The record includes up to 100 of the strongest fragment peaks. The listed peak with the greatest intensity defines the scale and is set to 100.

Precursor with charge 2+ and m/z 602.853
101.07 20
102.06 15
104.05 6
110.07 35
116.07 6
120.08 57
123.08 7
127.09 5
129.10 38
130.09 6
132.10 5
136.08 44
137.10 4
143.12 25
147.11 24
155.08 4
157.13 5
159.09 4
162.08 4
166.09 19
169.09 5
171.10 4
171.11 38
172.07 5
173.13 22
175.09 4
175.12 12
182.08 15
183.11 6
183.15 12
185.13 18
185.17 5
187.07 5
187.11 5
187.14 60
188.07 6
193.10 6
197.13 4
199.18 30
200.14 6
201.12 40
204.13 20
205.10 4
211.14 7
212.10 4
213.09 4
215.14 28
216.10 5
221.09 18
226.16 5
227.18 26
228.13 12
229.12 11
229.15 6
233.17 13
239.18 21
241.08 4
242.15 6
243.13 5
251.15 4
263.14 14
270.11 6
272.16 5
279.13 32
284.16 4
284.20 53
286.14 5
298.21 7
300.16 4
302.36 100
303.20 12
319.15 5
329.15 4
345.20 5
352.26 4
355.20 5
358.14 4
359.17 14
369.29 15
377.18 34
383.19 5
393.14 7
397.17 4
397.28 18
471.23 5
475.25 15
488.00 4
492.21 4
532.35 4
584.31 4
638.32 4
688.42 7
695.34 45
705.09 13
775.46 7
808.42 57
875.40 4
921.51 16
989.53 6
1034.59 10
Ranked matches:
1. VALILGYGDVGK 0.99
Elemental formula: C56H93N13O16; Monoisotopic mass: 1203.6863 Da; Intensity explained: 33%; Order taken from the database: V1-A2, G8-D9
What each peak is: 147.11 is y1+; 204.13 is y2+; 303.20 is y3+; 475.25 is y5+; 638.32 is y6+; 695.34 is y7+; 808.42 is y8+; 921.51 is y9+; 1034.59 is y10+; 171.11 is b2+; 284.20 is b3+; 397.28 is b4+; 129.10 is y1-H2O+; 130.09 is y1-NH3+; 187.11 is y2-NH3+; 143.12 is a2+; 369.29 is a4+; 298.21 is internal-ALI; 329.15 is internal-GDVG; 393.14 is internal-GYGD; 136.08 is Imm-Y

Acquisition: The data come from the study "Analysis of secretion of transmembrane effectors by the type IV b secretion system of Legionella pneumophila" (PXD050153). The origin of the sample is Legionella pneumophila. Proteins were subjected to digestion with trypsin. Run on Q Exactive, fragmented with HCD.